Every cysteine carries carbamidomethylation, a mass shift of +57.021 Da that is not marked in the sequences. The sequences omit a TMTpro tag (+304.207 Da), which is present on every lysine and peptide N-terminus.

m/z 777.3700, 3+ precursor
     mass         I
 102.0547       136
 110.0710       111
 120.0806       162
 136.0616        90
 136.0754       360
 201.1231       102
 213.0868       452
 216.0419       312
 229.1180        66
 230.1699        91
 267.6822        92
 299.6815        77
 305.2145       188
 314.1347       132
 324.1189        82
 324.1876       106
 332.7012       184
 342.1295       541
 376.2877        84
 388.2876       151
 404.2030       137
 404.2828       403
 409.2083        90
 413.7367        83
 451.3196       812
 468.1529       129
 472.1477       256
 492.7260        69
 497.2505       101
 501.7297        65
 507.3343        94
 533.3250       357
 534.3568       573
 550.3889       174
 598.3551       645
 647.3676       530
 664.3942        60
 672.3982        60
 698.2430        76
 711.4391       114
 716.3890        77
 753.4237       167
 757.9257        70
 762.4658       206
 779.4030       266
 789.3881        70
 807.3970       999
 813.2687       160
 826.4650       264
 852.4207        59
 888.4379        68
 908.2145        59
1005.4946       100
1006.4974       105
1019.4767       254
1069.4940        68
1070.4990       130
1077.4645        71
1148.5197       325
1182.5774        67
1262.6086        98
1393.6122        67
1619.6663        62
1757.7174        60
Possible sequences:
* VENCPDELY[Phospho]DIM[Oxidation]K (firm)
Mods: phosphorylation on Y9 and oxidation on M12
Chemical formula: C85[13C]14H159N18[15N]4O35PS2
Theoretical neutral mass: 2329.0868 Da
Explained intensity: 76%
From protein: Tyrosine-protein kinase Lyn (LYN, P07948)
Residues: 465-477
Species: Homo sapiens
Fragment matches:
imm. E 102.0547
imm. Y 136.0754
int(DI-CO) 201.1231
int(PD) 213.0868
imm. Y(ph) 216.0419
int(DI) 229.1180
y2-CH4SO(2+) 267.6822
y2(2+) 299.6815
intact tag 305.2145
int(PDE-H2O) 324.1189
int(PDE) 342.1295
a1 376.2877
b1 404.2828
y4(2+) 413.7367
y1 451.3196
int(LY[Phospho]D) 472.1477
b2 533.3250
y2-CH4SO 534.3568
y2 598.3551
b3 647.3676
int(PDELY[Phospho]) 698.2430
y3 711.4391
y4-CH4SO 762.4658
a4 779.4030
b4-H2O 789.3881
b4 807.3970
int(PDELY[Phospho]D) 813.2687
y4 826.4650
y5-CH4SO 1005.4946
y5-CH4SO iso1 1006.4974
b6 1019.4767
y5 1069.4940
b7 1148.5197
y6 1182.5774
b10 1619.6663

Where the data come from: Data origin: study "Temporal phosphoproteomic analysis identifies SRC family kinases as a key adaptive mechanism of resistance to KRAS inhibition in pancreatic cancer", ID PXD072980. The sample was obtained from Homo sapiens. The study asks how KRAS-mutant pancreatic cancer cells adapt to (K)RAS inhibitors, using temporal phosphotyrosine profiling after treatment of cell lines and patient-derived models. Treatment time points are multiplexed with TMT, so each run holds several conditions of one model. Sample conditions: material: pancreatic cancer cells. The digestion used trypsin. Data were collected with HCD fragmentation on Orbitrap Exploris 480.